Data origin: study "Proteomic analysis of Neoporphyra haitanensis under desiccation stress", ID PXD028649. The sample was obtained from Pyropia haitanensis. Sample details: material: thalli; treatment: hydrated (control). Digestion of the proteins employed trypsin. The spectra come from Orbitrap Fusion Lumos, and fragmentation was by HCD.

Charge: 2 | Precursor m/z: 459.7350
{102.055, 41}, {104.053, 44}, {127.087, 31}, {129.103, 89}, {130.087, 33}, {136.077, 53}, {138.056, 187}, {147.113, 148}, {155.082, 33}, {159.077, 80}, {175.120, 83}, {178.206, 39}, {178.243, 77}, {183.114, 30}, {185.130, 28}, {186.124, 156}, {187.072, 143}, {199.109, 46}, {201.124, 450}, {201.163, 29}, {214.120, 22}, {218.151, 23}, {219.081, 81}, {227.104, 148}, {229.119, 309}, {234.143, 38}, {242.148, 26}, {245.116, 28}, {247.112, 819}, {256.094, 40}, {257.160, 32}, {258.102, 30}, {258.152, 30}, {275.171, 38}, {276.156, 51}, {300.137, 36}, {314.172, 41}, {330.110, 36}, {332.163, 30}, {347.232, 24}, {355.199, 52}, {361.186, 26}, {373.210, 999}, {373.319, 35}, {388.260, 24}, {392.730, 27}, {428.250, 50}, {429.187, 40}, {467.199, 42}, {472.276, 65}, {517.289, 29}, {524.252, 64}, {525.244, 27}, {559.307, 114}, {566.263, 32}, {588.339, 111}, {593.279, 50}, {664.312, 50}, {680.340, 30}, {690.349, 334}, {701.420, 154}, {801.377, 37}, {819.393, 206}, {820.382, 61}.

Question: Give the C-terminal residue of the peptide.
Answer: Lysine [K].

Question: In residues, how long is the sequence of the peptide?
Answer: 8 residues in total.

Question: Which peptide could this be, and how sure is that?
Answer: VEMSVPEK
Posterior probability: 99%

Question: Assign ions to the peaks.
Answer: y1 147.113, y2 276.156, y3 373.210, y4 472.276, y5 559.307, y6 690.349, y7 819.393, b2 229.119, y1-H2O 129.103, y1-NH3 130.087, y3-H2O 355.199, y7-H2O 801.377, b4-H2O 429.187, a2 201.124, a3 332.163, int. PE-CO 199.109, int. MS 219.081, int. PE 227.104, imm E 102.055, imm M 104.053